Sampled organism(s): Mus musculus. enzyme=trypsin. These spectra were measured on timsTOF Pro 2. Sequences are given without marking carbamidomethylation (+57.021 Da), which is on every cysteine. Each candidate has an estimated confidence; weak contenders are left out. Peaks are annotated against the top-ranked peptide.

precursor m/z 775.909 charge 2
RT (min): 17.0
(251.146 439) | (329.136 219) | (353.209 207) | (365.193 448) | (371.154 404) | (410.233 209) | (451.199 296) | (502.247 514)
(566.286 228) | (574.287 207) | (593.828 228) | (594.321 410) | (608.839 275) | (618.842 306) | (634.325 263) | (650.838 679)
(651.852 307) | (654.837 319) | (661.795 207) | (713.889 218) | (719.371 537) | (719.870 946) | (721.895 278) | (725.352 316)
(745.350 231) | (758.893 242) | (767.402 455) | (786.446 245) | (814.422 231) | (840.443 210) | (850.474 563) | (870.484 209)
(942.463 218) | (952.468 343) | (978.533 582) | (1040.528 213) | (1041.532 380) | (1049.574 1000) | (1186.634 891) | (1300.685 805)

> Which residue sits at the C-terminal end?
Arginine (R)

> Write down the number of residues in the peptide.
14 residues in total.

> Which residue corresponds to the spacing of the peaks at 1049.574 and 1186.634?
Observed difference: 137.060. Matching residue: histidine (H). Residue mass: 137.059.

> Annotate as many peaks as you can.
m/z 251.146: b2
m/z 365.193: b3
m/z 502.247: b4
m/z 593.828: y11^2
m/z 650.838: y12^2
m/z 719.371: y13^2
m/z 767.402: precursor-NH3^2
m/z 814.422: b7
m/z 850.474: y8
m/z 978.533: y9
m/z 1049.574: y10
m/z 1186.634: y11
m/z 1300.685: y12

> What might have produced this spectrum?
IHNHAQLLSGASFR - confident, 99%

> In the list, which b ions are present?
b2, b3, b4 and b7.